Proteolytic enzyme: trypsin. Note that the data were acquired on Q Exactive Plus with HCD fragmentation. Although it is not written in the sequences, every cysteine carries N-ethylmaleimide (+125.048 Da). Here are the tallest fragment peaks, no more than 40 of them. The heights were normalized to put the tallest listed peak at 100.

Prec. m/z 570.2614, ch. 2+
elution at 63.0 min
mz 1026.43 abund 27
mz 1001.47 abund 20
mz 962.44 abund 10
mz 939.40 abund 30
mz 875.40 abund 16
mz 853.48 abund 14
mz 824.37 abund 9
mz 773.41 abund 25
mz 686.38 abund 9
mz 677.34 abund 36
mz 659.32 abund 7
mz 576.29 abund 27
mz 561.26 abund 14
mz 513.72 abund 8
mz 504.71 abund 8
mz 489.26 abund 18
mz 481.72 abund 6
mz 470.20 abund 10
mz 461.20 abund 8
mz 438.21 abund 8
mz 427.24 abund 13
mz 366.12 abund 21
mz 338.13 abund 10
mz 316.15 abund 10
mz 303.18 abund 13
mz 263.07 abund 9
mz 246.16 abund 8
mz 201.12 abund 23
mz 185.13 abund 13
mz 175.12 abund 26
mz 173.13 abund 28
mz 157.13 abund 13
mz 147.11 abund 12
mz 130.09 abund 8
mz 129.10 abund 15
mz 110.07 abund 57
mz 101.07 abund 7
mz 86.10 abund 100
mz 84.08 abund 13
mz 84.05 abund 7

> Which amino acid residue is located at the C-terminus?
Arginine (R).

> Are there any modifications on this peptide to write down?
Yes, the peptide bears oxidation on M4.

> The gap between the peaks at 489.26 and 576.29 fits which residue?
Difference 87.03, in line with serine (S) (residue mass 87.03).

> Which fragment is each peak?
175.12: y1; 303.18: y2; 489.26: y3; 576.29: y4; 677.34: y5; 824.37: y6; 939.40: y7; 470.20: y7++; 1026.43: y8; 513.72: y8++; 201.12: b2; 316.15: b3; 659.32: y5-H2O; 875.40: y7-CH4SO; 438.21: y7-CH4SO++; 461.20: y7-H2O++; 962.44: y8-CH4SO; 481.72: y8-CH4SO++; 504.71: y8-H2O++; 173.13: a2; 561.26: parent-H2O++; 263.07: int(DM[+15.9949]); 84.05: Q-NH3 immonium; 86.10: L/I immonium; 101.07: Q immonium

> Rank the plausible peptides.
LSDM[+15.9949]TSWQR
Estimated probability: 99%

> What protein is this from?
Multifunctional protein r (r, P05990), residues 1583 to 1591 (not unique: other genes encoding it, 1).

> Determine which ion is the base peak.
m/z 86.10 is labelled L/I immonium, which refers to the immonium ion of leucine or isoleucine.

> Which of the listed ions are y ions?
y1, y2, y3, y4, y5, y6, y7 and y8.